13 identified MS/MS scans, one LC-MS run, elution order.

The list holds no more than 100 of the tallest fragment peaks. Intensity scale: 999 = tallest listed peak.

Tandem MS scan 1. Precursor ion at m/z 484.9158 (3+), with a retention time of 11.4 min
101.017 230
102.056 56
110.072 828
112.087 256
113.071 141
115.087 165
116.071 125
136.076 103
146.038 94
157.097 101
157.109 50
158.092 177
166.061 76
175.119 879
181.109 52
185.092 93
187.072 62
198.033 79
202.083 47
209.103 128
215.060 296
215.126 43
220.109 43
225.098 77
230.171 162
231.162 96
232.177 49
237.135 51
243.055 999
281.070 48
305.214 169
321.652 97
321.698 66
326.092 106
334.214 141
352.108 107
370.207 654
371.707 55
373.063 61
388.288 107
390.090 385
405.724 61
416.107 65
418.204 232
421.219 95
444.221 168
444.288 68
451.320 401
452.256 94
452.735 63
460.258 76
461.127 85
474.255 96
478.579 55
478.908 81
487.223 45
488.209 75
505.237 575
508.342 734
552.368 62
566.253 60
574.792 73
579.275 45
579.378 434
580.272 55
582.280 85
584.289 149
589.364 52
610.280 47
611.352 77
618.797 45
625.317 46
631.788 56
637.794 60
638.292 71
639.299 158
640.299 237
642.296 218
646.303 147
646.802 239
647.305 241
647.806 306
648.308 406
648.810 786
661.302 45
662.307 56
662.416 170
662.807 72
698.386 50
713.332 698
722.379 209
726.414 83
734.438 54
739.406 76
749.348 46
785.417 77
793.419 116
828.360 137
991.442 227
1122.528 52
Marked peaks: {"102.056": "E immonium", "110.072": "H immonium", "112.087": "R-NH3 immonium", "136.076": "Y immonium", "157.109": "y_1-H2O", "158.092": "y_1-NH3", "175.119": "y_1", "202.083": "internal SGG", "231.162": "b_1++", "305.214": "intact tag", "321.652": "y_6++", "370.207": "b_3++", "405.724": "b_4++", "418.204": "y_4", "474.255": "b_5++", "478.579": "parent-H2O+++", "478.908": "parent-NH3+++", "487.223": "y_5-H2O", "488.209": "y_5-NH3", "505.237": "y_5", "574.792": "b_8++", "642.296": "y_6", "713.332": "y_7", "722.379": "b_3-NH3", "739.406": "b_3", "793.419": "b_4-NH3", "828.360": "y_8"}
Putative peptide: [TMTpro]-RYDAHSGGER via the M+1 peak
ID confidence: 99%
Elemental formula: C54[13C]7H95N19[15N]2O20
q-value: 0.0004
Organism: Arabidopsis thaliana

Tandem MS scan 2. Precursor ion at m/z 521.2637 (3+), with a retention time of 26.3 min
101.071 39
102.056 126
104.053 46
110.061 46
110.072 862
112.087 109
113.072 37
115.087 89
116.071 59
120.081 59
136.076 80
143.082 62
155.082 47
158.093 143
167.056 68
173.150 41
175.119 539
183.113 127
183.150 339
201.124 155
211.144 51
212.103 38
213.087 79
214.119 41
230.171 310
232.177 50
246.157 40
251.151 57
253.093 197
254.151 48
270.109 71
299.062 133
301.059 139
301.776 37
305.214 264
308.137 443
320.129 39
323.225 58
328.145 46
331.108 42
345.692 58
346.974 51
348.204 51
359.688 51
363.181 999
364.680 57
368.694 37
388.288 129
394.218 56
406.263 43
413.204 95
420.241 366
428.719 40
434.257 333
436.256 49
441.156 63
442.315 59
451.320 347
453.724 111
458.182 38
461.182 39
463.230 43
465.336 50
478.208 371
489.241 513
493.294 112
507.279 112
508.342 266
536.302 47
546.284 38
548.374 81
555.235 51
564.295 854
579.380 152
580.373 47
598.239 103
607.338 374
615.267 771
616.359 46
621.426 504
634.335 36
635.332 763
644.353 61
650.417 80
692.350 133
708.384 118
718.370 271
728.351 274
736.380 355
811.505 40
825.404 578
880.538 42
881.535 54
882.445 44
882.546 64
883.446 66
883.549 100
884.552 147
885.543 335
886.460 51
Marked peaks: {"104.053": "M immonium", "110.072": "H immonium", "112.087": "R-NH3 immonium", "158.093": "y_1-NH3", "175.119": "y_1", "183.150": "internal PI-CO", "211.144": "internal PI", "251.151": "internal IH", "253.093": "internal HD", "305.214": "intact tag", "308.137": "y_5++", "348.204": "internal PIH", "363.181": "y_3", "364.680": "y_6++", "413.204": "y_7++", "420.241": "b_1", "441.156": "internal HDGM", "461.182": "y_4-NH3", "463.230": "internal PIHD", "478.208": "y_4", "507.279": "b_2", "536.302": "a_3", "546.284": "b_3-H2O", "564.295": "b_3", "598.239": "y_5-NH3", "607.338": "a_4", "615.267": "y_5", "635.332": "b_4", "708.384": "a_5", "718.370": "b_5-H2O", "728.351": "y_6", "736.380": "b_5", "825.404": "y_7"}
Putative peptide: [TMTpro]-DSGATPIHDGMR via the M+1 peak
ID confidence: 99%
Elemental formula: C58[13C]7H106N18[15N]2O22S
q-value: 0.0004
Organism: Arabidopsis thaliana

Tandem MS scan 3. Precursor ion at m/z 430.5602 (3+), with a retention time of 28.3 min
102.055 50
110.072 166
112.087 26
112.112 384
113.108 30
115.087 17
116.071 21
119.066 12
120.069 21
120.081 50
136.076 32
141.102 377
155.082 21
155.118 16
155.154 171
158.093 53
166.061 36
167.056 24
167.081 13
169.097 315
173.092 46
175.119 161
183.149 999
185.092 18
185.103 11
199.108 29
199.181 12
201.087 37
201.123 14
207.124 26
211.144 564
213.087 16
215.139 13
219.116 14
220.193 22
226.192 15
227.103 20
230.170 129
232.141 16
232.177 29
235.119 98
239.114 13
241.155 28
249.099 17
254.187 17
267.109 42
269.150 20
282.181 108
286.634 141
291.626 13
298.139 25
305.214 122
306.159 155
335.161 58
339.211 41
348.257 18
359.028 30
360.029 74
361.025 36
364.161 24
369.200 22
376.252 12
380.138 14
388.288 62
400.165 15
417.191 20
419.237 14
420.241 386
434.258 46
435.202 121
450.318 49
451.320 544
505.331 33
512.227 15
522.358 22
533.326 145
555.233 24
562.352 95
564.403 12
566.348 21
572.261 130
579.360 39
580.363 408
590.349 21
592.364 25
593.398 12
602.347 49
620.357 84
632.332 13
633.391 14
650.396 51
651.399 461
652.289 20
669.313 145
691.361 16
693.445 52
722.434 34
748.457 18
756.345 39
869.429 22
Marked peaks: {"102.055": "E immonium", "110.072": "H immonium", "112.087": "R-NH3 immonium", "158.093": "y_1-NH3", "175.119": "y_1", "286.634": "y_4++", "305.214": "intact tag", "306.159": "y_2", "335.161": "y_5++", "364.161": "internal PHE", "417.191": "y_3-H2O", "420.241": "b_1", "435.202": "y_3", "505.331": "a_2", "533.326": "b_2", "555.233": "y_4-NH3", "572.261": "y_4", "592.364": "a_3", "602.347": "b_3-H2O", "620.357": "b_3", "652.289": "y_5-NH3", "669.313": "y_5", "756.345": "y_6", "869.429": "y_7"}
Putative peptide: [TMTpro]-DLSPHEMR via the M+1 peak
ID confidence: 99%
Elemental formula: C48[13C]7H90N14[15N]2O17S
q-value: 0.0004

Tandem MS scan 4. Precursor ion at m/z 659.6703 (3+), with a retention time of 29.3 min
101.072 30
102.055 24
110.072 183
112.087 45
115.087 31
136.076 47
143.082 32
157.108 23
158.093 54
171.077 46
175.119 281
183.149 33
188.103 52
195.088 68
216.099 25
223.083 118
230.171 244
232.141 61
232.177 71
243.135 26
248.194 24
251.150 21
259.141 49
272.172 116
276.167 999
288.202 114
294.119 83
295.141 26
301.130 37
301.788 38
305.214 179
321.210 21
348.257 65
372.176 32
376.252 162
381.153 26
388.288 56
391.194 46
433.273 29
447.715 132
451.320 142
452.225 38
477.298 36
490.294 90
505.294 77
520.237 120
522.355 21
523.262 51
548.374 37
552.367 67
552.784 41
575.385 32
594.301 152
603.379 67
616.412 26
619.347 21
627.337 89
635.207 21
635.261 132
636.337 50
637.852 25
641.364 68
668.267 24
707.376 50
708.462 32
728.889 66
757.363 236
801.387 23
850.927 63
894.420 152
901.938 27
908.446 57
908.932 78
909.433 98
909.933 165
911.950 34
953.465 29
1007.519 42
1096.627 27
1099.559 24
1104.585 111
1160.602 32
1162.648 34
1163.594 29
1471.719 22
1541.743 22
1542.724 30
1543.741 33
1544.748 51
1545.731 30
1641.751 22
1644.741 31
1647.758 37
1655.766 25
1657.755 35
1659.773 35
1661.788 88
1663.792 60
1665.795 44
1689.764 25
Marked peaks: {"102.055": "E immonium", "112.087": "R-NH3 immonium", "157.108": "y_1-H2O", "158.093": "y_1-NH3", "175.119": "y_1", "259.141": "y_2-NH3", "276.167": "y_2", "305.214": "intact tag", "348.257": "a_1", "376.252": "b_1", "391.194": "y_3", "477.298": "a_2", "505.294": "b_2", "520.237": "y_4", "635.261": "y_5", "636.337": "b_3", "707.376": "b_4", "728.889": "b_8++", "850.927": "b_10++", "1471.719": "y_10"}
Putative peptide: [TMTpro]-AEMASK[TMTpro]DDEDTR via the M+1 peak
ID confidence: 99%
Elemental formula: C68[13C]14H136N18[15N]4O31S
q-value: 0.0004

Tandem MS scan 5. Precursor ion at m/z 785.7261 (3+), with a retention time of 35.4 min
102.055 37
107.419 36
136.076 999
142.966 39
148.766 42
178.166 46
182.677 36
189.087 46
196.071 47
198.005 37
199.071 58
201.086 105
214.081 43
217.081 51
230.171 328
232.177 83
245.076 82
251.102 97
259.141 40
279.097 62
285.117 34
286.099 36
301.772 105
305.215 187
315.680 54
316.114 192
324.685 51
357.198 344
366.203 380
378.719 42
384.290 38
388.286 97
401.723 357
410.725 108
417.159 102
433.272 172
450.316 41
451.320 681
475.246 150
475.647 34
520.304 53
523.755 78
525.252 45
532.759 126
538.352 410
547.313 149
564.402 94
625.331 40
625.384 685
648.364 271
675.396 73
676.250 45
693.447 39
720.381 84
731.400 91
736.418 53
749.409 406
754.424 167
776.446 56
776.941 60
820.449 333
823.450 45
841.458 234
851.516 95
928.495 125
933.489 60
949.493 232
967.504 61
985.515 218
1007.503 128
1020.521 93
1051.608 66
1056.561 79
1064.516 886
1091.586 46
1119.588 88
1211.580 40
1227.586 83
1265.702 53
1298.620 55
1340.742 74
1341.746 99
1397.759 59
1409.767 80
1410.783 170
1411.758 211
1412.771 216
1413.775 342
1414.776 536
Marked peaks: {"102.055": "E immonium", "136.076": "Y immonium", "189.087": "internal SE-CO", "199.071": "internal SE-H2O", "201.086": "internal AE", "217.081": "internal SE", "245.076": "internal ED", "251.102": "internal DY-CO", "279.097": "internal DY", "305.215": "intact tag", "316.114": "internal AED", "417.159": "internal TAED", "433.272": "b_1", "451.320": "y_1", "538.352": "y_2", "547.313": "b_2", "625.384": "y_3", "648.364": "b_3", "731.400": "b_4-H2O", "736.418": "y_4-H2O", "749.409": "b_4", "754.424": "y_4", "820.449": "b_5", "823.450": "y_5-H2O", "841.458": "y_5", "928.495": "y_6", "949.493": "b_6", "967.504": "y_7-H2O", "985.515": "y_7", "1056.561": "y_8", "1064.516": "b_7", "1227.586": "b_8", "1298.620": "b_9"}
Putative peptide: [TMTpro]-QNTTAEDYAAGSSESSK[TMTpro] via the M+1 peak
ID confidence: 99%
Elemental formula: C85[13C]14H158N22[15N]4O39
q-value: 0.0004

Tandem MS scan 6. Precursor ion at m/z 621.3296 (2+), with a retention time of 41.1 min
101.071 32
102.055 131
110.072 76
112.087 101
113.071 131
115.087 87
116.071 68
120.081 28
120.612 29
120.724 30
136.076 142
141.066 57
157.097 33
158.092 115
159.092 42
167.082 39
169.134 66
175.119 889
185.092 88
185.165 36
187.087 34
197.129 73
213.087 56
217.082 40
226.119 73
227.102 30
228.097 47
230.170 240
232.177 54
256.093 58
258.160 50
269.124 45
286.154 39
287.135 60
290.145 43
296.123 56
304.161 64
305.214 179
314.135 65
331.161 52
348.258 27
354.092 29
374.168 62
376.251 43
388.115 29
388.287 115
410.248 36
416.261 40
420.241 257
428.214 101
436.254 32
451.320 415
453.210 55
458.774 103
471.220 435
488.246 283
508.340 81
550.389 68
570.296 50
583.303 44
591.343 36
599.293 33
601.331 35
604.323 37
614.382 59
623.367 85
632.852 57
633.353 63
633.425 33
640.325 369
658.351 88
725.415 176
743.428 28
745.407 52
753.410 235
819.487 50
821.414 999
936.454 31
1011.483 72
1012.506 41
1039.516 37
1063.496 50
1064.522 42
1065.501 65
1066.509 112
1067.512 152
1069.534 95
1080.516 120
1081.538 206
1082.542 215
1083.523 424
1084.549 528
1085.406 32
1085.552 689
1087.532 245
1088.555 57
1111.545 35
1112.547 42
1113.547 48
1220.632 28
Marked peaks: {"102.055": "E immonium", "112.087": "R-NH3 immonium", "136.076": "Y immonium", "158.092": "y_1-NH3", "175.119": "y_1", "286.154": "y_2-H2O", "287.135": "y_2-NH3", "296.123": "internal PSE-H2O", "304.161": "y_2", "305.214": "intact tag", "314.135": "internal PSE", "374.168": "y_3-NH3", "420.241": "b_1", "471.220": "y_4-NH3", "488.246": "y_4", "583.303": "b_2", "601.331": "y_5", "640.325": "b_3", "658.351": "y_6", "725.415": "a_4", "753.410": "b_4", "821.414": "y_7"}
Putative peptide: [TMTpro]-DYGIPSER via the M+1 peak
ID confidence: 99%
Elemental formula: C48[13C]7H86N12[15N]2O18
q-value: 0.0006

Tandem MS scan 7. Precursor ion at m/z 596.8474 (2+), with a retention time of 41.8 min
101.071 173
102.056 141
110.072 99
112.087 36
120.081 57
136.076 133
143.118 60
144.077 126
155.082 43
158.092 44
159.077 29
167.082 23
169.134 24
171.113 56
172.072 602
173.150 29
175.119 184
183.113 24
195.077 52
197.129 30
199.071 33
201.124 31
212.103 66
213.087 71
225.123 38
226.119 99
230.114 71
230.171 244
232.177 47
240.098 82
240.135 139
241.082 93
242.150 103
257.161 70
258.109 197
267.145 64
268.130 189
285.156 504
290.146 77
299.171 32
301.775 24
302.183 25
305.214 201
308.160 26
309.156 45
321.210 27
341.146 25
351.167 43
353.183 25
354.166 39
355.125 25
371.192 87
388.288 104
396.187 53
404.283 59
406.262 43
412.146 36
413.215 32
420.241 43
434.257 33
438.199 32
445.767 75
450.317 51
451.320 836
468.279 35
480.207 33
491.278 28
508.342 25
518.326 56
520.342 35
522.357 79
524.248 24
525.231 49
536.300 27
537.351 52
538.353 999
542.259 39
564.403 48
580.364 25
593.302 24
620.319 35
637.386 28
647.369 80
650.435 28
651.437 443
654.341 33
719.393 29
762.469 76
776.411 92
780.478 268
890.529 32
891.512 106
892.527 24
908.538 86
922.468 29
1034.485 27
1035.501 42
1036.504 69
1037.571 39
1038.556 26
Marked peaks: {"101.071": "Q immonium", "102.056": "E immonium", "143.118": "internal GL-CO", "144.077": "a_2", "171.113": "internal GL", "172.072": "b_2", "183.113": "internal LS-H2O", "201.124": "internal LS", "230.114": "internal QE-CO", "240.098": "internal QE-H2O", "242.150": "internal LQ", "257.161": "a_3", "258.109": "internal QE", "267.145": "b_3-H2O", "268.130": "b_3-NH3", "285.156": "b_3", "299.171": "internal GLQ", "305.214": "intact tag", "353.183": "internal LQE-H2O", "371.192": "internal LQE", "396.187": "b_4-NH3", "413.215": "b_4", "445.767": "y_5-H2O++", "451.320": "y_1", "520.342": "y_2-H2O", "524.248": "b_5-H2O", "525.231": "b_5-NH3", "538.353": "y_2", "542.259": "b_5", "651.437": "y_3", "762.469": "y_4-H2O", "780.478": "y_4", "890.529": "y_5-H2O", "891.512": "y_5-NH3", "908.538": "y_5"}
Putative peptide: NGLQELSK[TMTpro]
ID confidence: 99%
Elemental formula: C45[13C]7H90N12[15N]2O17
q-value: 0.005

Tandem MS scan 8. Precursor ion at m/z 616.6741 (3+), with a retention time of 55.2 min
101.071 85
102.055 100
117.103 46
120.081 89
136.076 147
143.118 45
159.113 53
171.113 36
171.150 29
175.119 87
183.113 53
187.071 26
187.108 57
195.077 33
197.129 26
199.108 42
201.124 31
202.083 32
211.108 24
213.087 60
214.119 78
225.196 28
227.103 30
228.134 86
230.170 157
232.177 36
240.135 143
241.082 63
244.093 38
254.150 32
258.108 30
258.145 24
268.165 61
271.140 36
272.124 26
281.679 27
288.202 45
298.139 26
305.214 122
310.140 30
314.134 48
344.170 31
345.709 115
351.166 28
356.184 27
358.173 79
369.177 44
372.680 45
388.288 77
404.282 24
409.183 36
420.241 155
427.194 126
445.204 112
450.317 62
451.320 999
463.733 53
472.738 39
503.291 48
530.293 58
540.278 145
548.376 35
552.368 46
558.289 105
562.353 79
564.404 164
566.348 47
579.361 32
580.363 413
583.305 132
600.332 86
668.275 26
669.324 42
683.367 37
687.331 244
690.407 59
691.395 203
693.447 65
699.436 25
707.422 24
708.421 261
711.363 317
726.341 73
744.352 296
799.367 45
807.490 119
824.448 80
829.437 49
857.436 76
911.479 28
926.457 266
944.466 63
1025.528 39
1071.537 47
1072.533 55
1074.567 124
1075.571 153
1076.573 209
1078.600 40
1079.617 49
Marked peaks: {"101.071": "Q immonium", "102.055": "E immonium", "136.076": "Y immonium", "305.214": "intact tag", "420.241": "b_1", "451.320": "y_1", "564.404": "y_2", "583.305": "b_2", "683.367": "a_3", "693.447": "y_3", "711.363": "b_3", "824.448": "b_4", "911.479": "b_5", "1025.528": "b_6"}
Putative peptide: [TMTpro]-DYQLSNEEIK[TMTpro] via the M+1 peak
ID confidence: 99%
Elemental formula: C69[13C]14H133N15[15N]4O27
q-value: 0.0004

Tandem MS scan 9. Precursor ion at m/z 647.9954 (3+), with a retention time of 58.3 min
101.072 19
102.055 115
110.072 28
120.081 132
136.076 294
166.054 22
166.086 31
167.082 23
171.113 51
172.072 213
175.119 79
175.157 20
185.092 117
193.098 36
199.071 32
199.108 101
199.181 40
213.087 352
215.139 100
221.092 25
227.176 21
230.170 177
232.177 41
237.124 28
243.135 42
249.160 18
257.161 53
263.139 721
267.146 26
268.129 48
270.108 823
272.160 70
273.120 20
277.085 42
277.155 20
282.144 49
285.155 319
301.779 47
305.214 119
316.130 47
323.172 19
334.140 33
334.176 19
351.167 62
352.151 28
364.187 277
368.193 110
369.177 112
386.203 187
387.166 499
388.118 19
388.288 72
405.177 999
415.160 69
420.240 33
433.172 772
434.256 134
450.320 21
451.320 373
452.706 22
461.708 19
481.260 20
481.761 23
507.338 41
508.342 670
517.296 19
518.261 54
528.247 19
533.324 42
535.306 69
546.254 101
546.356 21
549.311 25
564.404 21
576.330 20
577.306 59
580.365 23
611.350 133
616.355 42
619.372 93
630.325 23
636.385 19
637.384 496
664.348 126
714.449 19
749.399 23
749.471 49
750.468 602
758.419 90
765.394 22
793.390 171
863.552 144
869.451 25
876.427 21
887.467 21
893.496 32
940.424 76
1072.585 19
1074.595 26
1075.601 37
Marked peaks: {"102.055": "E immonium", "120.081": "F immonium", "305.214": "intact tag", "434.256": "b_1", "451.320": "y_1", "517.296": "b_2-H2O", "535.306": "b_2", "611.350": "y_2", "664.348": "b_3", "758.419": "y_3", "765.394": "a_4", "793.390": "b_4", "869.451": "y_4-H2O", "876.427": "b_5-CH4SO", "887.467": "y_4", "940.424": "b_5"}
Putative peptide: [TMTpro]-ETEEM[Oxidation]LEFC[Carbamidomethyl]K[TMTpro] via the M+2 peak
ID confidence: 90%
Elemental formula: C71[13C]14H136N14[15N]4O28S2
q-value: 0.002
Organism: Arabidopsis thaliana

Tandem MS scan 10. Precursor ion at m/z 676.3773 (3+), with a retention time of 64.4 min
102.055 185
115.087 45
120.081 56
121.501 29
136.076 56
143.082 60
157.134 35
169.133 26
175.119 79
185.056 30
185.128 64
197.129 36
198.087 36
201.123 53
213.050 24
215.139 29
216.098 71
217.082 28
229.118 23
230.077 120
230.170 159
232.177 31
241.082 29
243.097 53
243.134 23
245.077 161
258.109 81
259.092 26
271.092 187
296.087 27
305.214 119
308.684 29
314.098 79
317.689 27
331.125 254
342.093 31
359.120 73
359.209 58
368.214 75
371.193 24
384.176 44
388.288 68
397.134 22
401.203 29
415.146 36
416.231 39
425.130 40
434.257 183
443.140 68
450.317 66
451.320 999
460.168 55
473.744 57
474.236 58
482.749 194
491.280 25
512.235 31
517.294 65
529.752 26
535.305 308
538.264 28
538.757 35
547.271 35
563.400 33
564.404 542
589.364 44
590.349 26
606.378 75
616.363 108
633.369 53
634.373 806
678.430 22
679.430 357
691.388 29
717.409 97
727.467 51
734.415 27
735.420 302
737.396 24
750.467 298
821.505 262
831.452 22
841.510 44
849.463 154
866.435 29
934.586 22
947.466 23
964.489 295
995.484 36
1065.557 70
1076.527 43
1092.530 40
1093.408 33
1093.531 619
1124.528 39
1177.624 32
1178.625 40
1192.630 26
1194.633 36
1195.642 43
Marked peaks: {"102.055": "E immonium", "115.087": "internal AA-CO", "143.082": "internal AA", "157.134": "internal IA-CO", "185.128": "internal IA", "198.087": "internal TN-H2O", "201.123": "internal TV", "215.139": "internal EI-CO", "216.098": "internal TN", "217.082": "internal DE-CO", "229.118": "internal DL", "230.077": "internal ND", "243.134": "internal EI", "245.077": "internal DE", "258.109": "internal AAD", "305.214": "intact tag", "331.125": "internal TND", "359.120": "internal NDE", "371.193": "internal IAAD", "434.257": "b_1", "451.320": "y_1", "460.168": "internal TNDE", "517.294": "b_2-H2O", "535.305": "b_2", "564.404": "y_2", "606.378": "a_3", "616.363": "b_3-H2O", "634.373": "b_3", "679.430": "y_3", "717.409": "b_4-H2O", "735.420": "b_4", "750.467": "y_4", "821.505": "y_5", "831.452": "b_5-H2O", "849.463": "b_5", "934.586": "y_6", "947.466": "b_6-NH3", "964.489": "b_6", "1093.531": "b_7"}
Putative peptide: [TMTpro]-ETVTNDEIAADLK[TMTpro]
ID confidence: 99%
Elemental formula: C75[13C]14H149N17[15N]4O31
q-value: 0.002

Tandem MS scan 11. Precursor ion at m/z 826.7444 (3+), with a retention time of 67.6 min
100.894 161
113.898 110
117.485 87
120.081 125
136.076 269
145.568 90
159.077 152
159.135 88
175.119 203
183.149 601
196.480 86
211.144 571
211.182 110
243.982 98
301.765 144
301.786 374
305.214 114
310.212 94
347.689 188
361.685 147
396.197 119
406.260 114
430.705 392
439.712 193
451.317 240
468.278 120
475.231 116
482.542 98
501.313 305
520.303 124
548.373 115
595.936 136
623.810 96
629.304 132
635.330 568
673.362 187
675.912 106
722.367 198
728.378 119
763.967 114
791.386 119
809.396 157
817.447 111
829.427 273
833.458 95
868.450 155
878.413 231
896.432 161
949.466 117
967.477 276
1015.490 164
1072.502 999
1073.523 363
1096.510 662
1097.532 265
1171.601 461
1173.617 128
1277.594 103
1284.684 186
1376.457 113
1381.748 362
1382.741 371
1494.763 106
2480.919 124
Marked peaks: {"120.081": "F immonium", "136.076": "Y immonium", "175.119": "y_1", "305.214": "intact tag", "310.212": "internal PLV", "406.260": "b_1", "520.303": "b_2", "629.304": "y_5", "635.330": "b_3", "722.367": "b_4", "728.378": "y_6", "791.386": "y_15++", "809.396": "b_5", "829.427": "y_7", "878.413": "b_6-H2O", "896.432": "b_6", "949.466": "b_7-H2O", "967.477": "b_7", "1015.490": "y_9", "1072.502": "y_10", "1096.510": "b_8", "1284.684": "y_12"}
Putative peptide: [TMTpro]-TNDSSSAEPLVGGETVFYGSR via the M+1 peak
ID confidence: 99%
Elemental formula: C100[13C]7H166N26[15N]2O39
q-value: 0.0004

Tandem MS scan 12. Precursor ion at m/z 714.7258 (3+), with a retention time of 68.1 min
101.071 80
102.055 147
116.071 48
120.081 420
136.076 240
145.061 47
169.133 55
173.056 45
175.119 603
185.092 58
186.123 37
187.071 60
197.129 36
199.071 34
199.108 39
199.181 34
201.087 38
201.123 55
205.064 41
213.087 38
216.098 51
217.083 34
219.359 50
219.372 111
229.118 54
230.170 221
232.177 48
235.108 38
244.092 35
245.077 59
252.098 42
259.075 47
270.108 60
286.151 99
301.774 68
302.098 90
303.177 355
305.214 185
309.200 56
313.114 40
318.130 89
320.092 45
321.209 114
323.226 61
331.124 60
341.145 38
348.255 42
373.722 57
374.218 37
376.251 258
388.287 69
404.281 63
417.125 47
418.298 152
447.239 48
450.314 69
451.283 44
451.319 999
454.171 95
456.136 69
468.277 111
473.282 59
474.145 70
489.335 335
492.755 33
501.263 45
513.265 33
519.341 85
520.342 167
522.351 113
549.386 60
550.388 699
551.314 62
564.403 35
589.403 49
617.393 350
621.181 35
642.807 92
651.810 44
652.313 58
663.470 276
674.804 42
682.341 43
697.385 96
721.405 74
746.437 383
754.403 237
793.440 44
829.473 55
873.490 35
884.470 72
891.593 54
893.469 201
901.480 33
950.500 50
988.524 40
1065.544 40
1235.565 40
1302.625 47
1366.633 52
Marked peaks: {"101.071": "Q immonium", "102.055": "E immonium", "302.098": "internal N[Deamidated]GE", "305.214": "intact tag", "320.092": "internal M[Oxidation]GN[Deamidated]", "348.255": "a_1", "376.251": "b_1", "417.125": "internal N[Deamidated]GED", "451.319": "y_1", "489.335": "b_2", "550.388": "y_2", "589.403": "a_3", "617.393": "b_3", "663.470": "y_3", "746.437": "b_4", "829.473": "b_5-CH4SO", "891.593": "y_5", "893.469": "b_5", "950.500": "b_6"}
Putative peptide: [TMTpro]-ALQEM[Oxidation]GN[Deamidated]GEDLLVK[TMTpro]
ID confidence: 90%
Elemental formula: C80[13C]14H158N18[15N]4O31S

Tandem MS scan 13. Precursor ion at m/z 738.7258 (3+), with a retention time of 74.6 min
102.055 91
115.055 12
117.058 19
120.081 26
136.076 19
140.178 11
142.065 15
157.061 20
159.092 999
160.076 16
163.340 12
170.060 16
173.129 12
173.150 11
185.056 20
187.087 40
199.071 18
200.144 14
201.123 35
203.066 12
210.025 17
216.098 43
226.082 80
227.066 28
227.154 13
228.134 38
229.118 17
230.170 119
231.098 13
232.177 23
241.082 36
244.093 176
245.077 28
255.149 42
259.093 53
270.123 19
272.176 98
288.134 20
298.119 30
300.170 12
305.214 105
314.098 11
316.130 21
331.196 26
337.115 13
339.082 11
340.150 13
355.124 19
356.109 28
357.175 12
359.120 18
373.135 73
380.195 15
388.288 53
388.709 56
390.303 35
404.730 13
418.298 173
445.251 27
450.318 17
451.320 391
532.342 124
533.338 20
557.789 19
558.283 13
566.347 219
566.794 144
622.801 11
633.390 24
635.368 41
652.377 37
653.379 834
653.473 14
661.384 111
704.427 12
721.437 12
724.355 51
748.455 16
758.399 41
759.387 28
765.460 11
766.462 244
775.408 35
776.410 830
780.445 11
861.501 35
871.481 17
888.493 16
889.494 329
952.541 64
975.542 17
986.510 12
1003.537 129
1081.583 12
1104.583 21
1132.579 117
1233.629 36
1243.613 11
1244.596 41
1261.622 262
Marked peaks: {"102.055": "E immonium", "159.092": "W immonium", "173.129": "internal IS-CO", "185.056": "internal SD-H2O", "201.123": "internal IS", "203.066": "internal SD", "216.098": "internal NE-CO", "226.082": "internal NE-H2O", "227.066": "internal ED-H2O", "228.134": "internal IN", "229.118": "internal DI", "231.098": "internal EE-CO", "241.082": "internal EE-H2O", "244.093": "internal NE", "245.077": "internal ED", "259.093": "internal EE", "272.176": "internal WI-CO", "288.134": "internal EW-CO", "298.119": "internal EW-H2O", "300.170": "internal WI", "305.214": "intact tag", "316.130": "internal EW", "355.124": "internal NEE-H2O", "357.175": "internal INE", "359.120": "internal NED", "373.135": "internal NEE", "390.303": "a_1", "418.298": "b_1", "451.320": "y_1", "532.342": "b_2", "566.347": "y_2", "633.390": "a_3", "635.368": "y_3-H2O", "653.379": "y_3", "661.384": "b_3", "748.455": "y_4-H2O", "758.399": "b_4-H2O", "759.387": "b_4-NH3", "766.462": "y_4", "776.410": "b_4", "861.501": "a_5", "871.481": "b_5-H2O", "889.494": "b_5", "952.541": "y_5", "975.542": "a_6", "986.510": "b_6-NH3", "1003.537": "b_6", "1081.583": "y_6", "1104.583": "a_7", "1132.579": "b_7", "1233.629": "a_8", "1243.613": "b_8-H2O", "1244.596": "b_8-NH3", "1261.622": "b_8"}
Putative peptide: [TMTpro]-LNEDINEEWISDK[TMTpro] via the M+1 peak
ID confidence: 99%
Elemental formula: C85[13C]14H155N19[15N]4O33
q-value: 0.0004

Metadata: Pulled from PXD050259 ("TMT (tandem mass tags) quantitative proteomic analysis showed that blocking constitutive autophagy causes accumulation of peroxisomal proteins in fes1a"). The biological material was derived from Arabidopsis thaliana. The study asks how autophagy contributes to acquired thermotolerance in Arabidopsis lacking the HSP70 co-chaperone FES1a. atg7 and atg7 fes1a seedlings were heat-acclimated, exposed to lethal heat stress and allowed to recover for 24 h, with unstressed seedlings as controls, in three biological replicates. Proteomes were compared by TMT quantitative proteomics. Sample details: material: seedlings; medium: MS solid medium. The proteins had been digested by trypsin. The measurements used Q Exactive HF as the mass spectrometer and HCD for fragmentation.